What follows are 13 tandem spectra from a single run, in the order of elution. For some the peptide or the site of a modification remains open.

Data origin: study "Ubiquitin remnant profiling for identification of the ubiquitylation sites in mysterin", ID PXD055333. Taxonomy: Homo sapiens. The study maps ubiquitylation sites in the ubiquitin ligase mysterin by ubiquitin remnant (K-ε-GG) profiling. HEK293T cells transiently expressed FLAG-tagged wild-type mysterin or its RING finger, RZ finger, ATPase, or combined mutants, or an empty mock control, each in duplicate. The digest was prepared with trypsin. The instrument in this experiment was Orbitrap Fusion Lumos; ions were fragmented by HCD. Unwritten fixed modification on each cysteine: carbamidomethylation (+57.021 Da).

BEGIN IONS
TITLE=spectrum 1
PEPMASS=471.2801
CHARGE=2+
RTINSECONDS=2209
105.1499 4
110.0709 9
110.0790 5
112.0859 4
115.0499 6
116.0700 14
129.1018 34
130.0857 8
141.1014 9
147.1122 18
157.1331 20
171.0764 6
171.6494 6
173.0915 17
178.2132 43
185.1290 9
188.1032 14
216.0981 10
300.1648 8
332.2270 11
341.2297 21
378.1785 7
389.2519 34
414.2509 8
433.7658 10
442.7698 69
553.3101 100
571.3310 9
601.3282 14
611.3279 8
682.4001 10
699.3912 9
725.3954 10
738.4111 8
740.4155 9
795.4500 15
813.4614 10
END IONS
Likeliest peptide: ALRDPK(gg)K, probability 0.20 / ALRPDK(gg)K, probability 0.15
These differ by one swap of neighbours.
Observed mass: 940.546 Da
What each peak is, taking the likeliest candidate: 553.3101 = b5; 389.2519 = y2; 129.1018 = y1-H2O; 341.2297 = b3; 157.1331 = a2; 147.1122 = y1; 795.4500 = b6; 601.3282 = y4; 185.1290 = b2; 611.3279 = int. RDPK(gg); 130.0857 = y1-NH3; 112.0859 = imm. R-NH3

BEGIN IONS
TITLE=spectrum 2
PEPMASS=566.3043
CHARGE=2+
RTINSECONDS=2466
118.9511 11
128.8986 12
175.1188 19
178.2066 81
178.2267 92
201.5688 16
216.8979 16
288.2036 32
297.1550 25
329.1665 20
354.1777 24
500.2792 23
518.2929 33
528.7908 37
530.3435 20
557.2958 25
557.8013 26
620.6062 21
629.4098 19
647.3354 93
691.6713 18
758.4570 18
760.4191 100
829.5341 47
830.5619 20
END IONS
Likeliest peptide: EK(gg)IETELR, probability 0.95
Theoretical neutral mass: 1130.5932 Da; Protein's organism: Homo sapiens; Observed mass: 1130.594 Da
What each peak is: 760.4191 = y6; 647.3354 = y5; 518.2929 = y4; 288.2036 = y2; 557.8013 = precursor-H2O²⁺ M+1; 557.2958 = precursor-H2O²⁺; 354.1777 = b2-H2O; 500.2792 = y4-H2O; 175.1188 = y1

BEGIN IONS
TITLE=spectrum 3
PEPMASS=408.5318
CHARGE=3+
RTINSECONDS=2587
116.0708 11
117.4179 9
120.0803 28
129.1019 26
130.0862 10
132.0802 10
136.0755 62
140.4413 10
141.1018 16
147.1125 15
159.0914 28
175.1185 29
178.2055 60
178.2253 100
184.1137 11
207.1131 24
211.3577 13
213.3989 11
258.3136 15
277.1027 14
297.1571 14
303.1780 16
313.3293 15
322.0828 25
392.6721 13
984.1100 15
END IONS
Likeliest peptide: no reliable match
Observed mass: 1222.574 Da

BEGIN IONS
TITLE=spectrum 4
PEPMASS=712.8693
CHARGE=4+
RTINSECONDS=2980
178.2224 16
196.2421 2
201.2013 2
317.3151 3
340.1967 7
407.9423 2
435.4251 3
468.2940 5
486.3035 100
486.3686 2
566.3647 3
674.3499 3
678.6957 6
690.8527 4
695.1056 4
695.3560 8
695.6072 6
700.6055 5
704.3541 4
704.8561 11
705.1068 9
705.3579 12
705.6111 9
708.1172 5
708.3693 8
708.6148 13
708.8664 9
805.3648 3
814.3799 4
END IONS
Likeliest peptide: no reliable match
Observed mass: 2847.448 Da

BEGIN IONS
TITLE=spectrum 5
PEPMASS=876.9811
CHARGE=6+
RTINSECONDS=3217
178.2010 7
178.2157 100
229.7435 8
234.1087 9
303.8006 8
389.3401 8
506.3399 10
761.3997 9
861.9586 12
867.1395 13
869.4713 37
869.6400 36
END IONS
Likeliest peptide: no reliable match
Observed mass: 5255.843 Da

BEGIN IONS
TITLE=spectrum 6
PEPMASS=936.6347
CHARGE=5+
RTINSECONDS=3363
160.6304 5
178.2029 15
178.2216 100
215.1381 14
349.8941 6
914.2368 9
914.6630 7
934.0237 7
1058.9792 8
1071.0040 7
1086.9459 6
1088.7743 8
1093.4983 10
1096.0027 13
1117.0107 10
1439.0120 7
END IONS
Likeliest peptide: no reliable match
Observed mass: 4678.137 Da

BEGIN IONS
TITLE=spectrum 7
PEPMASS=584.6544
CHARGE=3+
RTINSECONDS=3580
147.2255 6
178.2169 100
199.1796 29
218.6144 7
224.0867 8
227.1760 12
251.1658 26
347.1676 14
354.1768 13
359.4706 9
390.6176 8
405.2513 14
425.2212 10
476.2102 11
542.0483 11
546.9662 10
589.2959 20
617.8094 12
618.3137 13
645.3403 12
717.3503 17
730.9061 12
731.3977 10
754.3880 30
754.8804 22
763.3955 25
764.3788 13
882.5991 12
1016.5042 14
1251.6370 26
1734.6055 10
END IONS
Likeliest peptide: no reliable match
Observed mass: 1750.941 Da

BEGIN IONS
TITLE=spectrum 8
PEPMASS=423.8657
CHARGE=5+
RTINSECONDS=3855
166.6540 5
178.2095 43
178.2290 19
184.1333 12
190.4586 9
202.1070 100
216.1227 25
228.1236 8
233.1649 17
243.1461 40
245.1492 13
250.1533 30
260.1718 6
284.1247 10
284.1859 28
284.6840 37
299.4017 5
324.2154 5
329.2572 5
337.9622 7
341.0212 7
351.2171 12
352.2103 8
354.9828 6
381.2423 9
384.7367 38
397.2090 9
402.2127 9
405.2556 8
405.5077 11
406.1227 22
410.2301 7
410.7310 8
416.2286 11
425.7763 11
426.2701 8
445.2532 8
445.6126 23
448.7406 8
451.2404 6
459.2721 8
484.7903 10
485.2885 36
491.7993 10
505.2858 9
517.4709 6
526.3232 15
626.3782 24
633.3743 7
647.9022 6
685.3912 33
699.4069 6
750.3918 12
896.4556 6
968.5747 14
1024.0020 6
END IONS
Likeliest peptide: RPTKKPRTPRPVPRVTTK, probability 0.60
Observed mass: 2114.292 Da
What each peak is: 626.3782 = y11²⁺; 351.2171 = y6²⁺

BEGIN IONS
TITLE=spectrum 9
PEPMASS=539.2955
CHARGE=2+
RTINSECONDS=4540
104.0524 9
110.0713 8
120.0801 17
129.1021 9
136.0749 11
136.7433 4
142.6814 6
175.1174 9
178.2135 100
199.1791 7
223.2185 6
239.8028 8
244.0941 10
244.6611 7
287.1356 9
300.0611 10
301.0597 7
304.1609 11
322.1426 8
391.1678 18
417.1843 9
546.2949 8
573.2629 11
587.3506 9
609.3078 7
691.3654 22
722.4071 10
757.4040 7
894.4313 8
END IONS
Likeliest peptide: KM(ox)KQK(gg)ER, probability 0.45 / KM(ox)K(gg)QKER, probability 0.05 / K(gg)M(ox)KQKER, probability 0.05
The fragments leave the site open.
Observed mass: 1076.576 Da
What each peak is, taking the likeliest candidate: 304.1609 = y2; 287.1356 = y2-NH3; 175.1174 = y1; 104.0524 = imm. M; 546.2949 = y3; 757.4040 = b5-NH3

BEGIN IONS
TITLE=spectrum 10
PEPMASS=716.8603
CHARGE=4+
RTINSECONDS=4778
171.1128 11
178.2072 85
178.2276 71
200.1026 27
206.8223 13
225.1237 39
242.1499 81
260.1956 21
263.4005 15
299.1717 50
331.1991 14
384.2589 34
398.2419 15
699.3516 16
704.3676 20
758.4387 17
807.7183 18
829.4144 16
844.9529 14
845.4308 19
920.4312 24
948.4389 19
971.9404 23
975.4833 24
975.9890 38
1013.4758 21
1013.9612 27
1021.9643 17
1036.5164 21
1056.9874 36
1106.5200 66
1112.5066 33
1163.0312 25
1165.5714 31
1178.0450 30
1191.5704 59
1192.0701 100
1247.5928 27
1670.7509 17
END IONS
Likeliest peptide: no reliable match
Observed mass: 2863.412 Da

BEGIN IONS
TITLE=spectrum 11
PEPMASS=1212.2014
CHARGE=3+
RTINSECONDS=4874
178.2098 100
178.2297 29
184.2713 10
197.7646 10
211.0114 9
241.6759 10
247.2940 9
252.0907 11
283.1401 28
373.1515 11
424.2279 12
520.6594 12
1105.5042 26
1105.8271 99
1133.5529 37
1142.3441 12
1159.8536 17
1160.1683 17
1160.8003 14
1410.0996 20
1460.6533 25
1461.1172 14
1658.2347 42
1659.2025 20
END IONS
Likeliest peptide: none found
Observed mass: 3633.582 Da

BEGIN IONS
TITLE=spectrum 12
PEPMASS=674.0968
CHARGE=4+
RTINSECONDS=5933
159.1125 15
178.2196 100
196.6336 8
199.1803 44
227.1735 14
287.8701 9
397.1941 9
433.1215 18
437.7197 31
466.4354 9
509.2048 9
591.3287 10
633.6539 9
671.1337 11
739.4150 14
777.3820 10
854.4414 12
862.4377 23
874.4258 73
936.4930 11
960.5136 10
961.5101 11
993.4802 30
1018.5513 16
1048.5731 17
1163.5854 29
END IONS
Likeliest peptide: no peptide assigned
Observed mass: 2692.358 Da

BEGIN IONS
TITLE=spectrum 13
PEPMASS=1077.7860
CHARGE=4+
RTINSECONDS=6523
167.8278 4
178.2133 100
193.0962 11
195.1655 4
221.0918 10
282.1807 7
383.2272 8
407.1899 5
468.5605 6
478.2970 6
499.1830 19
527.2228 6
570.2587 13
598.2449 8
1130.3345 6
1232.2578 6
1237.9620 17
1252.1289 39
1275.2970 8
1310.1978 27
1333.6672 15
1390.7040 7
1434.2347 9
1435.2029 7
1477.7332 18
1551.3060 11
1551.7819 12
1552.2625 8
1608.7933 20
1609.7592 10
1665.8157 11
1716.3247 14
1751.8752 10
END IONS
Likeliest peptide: GYYDVPIATLDFSSLYPSIMMAHNLCYTTLLRPGTAQK, probability 0.60
Observed mass: 4307.115 Da
What each peak is: 1252.1289 = y22²⁺; 499.1830 = b4; 1333.6672 = y23²⁺; 570.2587 = a5; 193.0962 = a2; 221.0918 = b2; 598.2449 = b5; 383.2272 = int. PIAT; 282.1807 = int. PIA